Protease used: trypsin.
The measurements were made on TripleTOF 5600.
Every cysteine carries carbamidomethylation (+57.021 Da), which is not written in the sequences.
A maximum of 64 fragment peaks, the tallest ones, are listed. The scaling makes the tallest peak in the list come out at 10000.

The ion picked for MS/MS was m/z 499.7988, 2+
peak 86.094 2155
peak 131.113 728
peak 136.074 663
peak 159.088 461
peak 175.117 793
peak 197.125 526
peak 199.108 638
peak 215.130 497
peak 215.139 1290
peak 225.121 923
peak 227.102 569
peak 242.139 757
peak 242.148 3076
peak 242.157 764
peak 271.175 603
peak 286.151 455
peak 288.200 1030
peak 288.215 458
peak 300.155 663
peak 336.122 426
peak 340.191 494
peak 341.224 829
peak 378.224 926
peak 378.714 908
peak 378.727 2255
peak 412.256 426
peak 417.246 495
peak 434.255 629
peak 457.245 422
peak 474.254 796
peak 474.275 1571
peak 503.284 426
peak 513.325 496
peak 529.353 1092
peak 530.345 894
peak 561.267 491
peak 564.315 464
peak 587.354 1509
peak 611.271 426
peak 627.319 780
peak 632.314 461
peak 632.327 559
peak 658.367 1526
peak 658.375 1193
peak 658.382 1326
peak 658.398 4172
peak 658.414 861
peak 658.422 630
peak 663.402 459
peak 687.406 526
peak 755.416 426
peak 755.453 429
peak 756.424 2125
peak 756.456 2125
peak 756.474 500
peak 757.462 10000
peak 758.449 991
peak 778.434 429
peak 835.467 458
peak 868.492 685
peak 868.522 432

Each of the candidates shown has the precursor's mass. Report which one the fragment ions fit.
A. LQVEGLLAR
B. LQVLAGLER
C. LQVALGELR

Answer C: LQVALGELR. b and y ions matched in the spectrum: 6 for A, 7 for B and 10 for C.

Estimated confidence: firm
Ion assignments: 175.117 (y1); 288.200 (y2); 417.246 (y3); 474.275 (y4); 587.354 (y5); 658.382 (y6); 757.462 (y7); 242.148 (b2); 341.224 (b3); 412.256 (b4); 271.175 (y2-NH3); 457.245 (y4-NH3); 868.492 (y8-NH3); 434.255 (y8-H2O++); 225.121 (b2-NH3); 300.155 (LGE internal); 86.094 (imm(L/I))